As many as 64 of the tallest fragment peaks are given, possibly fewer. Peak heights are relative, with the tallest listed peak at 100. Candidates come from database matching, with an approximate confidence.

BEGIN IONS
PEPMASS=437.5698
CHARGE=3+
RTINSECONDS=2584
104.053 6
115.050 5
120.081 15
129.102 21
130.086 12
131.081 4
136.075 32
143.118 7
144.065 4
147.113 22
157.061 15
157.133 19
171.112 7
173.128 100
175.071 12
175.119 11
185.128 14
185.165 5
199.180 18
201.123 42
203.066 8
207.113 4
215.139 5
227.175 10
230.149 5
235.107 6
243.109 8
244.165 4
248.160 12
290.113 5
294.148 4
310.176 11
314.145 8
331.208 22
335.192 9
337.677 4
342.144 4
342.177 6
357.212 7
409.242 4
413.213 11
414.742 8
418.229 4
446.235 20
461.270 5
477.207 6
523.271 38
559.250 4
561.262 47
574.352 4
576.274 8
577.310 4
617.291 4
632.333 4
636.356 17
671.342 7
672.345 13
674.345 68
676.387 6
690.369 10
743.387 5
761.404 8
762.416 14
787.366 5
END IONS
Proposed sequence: VNQAYVISTSTK, probability 0.99
Modified residues: none
Error: -0.2 ppm
Share of listed intensity explained: 26%
Backbone bonds with an ion: 8 of 11
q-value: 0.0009
Protein match: Large ribosomal subunit protein uL6 N-terminal domain-containing protein (AXG93_4421s1160, A0A176WI35)
Protein's organism: Marchantia polymorpha
Stretches of unproven order: V1-Q3, S8-T9
Fragment annotation:
523.27: y5
136.08: immonium Y
147.11: y1
129.10: y1-H2O
636.36: y6
248.16: y2
130.09: y1-NH3
413.21: b4
335.19: y3
314.15: internal-NQA
576.27: b5
477.21: internal-NQAY
342.18: b3
230.15: y2-H2O
418.23: y4-H2O
559.25: b5-NH3

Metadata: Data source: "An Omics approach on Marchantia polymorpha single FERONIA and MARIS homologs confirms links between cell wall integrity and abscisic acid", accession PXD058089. The sample derives from Marchantia polymorpha. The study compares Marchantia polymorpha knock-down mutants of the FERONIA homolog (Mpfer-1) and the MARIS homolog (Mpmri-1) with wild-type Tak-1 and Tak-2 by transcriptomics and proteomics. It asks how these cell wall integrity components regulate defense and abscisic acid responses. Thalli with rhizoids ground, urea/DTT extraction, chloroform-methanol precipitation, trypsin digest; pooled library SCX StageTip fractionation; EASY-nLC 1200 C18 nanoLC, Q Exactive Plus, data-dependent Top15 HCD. Recorded for this sample: run type: fraction series; material: thallus with rhizoids; pooled conditions: Tak-1, Tak-2, Mpfer-1, Mpmri-1; extract: strong cation exchange fractionation; fraction: SCX fraction 5. Protease used: trypsin. Which instrument and fragmentation? Q Exactive Plus and HCD.